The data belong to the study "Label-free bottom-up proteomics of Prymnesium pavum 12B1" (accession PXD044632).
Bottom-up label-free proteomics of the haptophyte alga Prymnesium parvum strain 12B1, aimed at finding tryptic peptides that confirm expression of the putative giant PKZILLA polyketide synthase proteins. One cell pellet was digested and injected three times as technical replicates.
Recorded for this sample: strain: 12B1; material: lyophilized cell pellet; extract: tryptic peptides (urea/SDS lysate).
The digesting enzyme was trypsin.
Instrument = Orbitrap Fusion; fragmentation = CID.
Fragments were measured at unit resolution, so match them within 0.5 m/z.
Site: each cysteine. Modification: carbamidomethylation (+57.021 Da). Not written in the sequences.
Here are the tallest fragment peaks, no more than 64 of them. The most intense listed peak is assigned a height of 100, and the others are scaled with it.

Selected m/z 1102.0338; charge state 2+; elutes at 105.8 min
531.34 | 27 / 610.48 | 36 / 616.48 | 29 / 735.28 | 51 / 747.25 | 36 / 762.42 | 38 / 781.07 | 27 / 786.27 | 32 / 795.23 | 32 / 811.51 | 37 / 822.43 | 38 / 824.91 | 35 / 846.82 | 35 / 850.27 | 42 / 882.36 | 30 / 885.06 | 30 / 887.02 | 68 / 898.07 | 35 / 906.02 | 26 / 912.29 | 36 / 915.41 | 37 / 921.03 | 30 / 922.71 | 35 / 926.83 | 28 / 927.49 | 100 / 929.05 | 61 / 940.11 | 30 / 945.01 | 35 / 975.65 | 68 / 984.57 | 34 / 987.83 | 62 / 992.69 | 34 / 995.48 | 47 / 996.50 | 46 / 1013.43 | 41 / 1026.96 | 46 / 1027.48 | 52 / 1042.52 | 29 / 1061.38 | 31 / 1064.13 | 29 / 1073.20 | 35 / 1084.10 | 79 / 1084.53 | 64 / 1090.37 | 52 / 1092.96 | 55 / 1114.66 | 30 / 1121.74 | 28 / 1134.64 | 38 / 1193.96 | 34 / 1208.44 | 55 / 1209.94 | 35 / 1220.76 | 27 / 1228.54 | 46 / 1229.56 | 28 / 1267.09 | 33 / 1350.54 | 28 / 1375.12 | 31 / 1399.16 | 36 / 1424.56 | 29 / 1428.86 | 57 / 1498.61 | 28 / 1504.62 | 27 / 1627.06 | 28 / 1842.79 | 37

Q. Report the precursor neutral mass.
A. The calculation (m/z − 1.00728) × 2 returns 2202.053 Da.

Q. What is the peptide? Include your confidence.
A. {"DLYANVVLSGGTTM(ox)YAGIADR": "firm, 99%"}

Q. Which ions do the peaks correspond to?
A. 531.34 (y5); 912.29 (y8); 975.65 (b9); 1013.43 (y9); 1092.96 (prec-H2O++); 1114.66 (y10); 1228.54 (y12); 1229.56 (y12 isotope); 1428.86 (y14); 1627.06 (y16); 1842.79 (b18)

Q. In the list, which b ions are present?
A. b9 and b18.